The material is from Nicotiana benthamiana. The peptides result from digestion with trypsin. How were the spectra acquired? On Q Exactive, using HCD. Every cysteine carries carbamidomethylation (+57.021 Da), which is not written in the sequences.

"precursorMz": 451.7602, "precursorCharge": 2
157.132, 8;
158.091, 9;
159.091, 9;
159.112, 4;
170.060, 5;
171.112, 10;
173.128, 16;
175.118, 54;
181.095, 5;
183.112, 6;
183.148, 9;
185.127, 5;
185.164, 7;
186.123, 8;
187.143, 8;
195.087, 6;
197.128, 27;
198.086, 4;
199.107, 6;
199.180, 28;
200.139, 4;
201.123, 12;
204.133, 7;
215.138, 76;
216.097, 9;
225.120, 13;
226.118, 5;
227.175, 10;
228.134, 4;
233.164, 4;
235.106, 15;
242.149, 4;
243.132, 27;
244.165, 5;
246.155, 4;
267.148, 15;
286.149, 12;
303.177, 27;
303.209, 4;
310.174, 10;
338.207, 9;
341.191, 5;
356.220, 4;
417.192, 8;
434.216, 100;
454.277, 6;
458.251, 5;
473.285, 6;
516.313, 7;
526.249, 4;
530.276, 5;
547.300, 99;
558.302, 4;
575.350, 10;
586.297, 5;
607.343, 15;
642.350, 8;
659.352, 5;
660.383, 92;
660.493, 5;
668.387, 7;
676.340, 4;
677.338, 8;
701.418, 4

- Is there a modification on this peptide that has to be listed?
  No.

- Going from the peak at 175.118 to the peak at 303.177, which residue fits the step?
  Peak-to-peak difference 128.059; matches glutamine (Q), residue mass 128.059.

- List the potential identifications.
  - ELLLMQR	99%

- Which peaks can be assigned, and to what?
  434.216  y3
547.300  y4
660.383  y5
215.138  a2
175.118  y1
199.180  internal LL-CO
243.132  b2
303.177  y2
225.120  b2-H2O
286.149  y2-NH3
227.175  internal LL
158.091  y1-NH3
338.207  b3-H2O
417.192  y3-NH3
530.276  y4-NH3
356.220  b3

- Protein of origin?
  Pleiotropic drug resistance protein 1 (LOC104245578, A0A1U7Y5V8, Nicotiana sylvestris), residues 525 to 531; the same sequence is also encoded elsewhere (other genes: 3).

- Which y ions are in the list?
  y1, y2, y3, y4 and y5.